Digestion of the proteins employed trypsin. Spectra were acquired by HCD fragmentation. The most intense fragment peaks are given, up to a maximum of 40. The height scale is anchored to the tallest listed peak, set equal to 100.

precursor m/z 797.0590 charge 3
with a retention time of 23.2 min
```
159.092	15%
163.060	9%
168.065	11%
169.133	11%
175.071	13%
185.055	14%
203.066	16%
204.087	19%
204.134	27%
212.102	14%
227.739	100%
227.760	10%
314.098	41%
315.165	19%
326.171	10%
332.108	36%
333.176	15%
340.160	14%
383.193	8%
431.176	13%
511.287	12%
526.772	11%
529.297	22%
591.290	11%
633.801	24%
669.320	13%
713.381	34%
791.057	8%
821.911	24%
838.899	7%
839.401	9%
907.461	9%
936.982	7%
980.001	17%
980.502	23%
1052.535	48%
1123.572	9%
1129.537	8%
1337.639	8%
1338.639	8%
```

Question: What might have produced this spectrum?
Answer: DSEVSTKPEGVHAPNQPSPVEGK
Match probability: 99%
Close rivals: -

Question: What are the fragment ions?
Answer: 175.071 is a2 | 185.055 is b2-18 | 203.066 is b2 | 204.134 is y2 | 212.102 is int PN | 314.098 is b3-18 | 315.165 is y3-18 | 326.171 is int PVE | 332.108 is b3 | 333.176 is y3 | 340.160 is int PNQ | 383.193 is int PEGV | 431.176 is b4 | 511.287 is y5-18 | 526.772 is y10^2 | 529.297 is y5 | 591.290 is int PEGVHA | 633.801 is b12^2 | 669.320 is b13^2 | 713.381 is y7 | 791.057 is precursor-18^3 | 821.911 is y16^2 | 838.899 is b16^2 | 839.401 is b16^2 13C | 980.001 is y19^2 | 980.502 is y19^2 13C | 1052.535 is y10 | 1123.572 is y11 | 1129.537 is b11 | 1337.639 is b13 | 1338.639 is b13 13C

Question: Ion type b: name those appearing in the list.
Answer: b2, b3, b4, b11, b12, b13 and b16.

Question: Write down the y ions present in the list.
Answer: y2, y3, y5, y7, y10, y11, y16 and y19.

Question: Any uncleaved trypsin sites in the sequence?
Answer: Missed cleavages: none.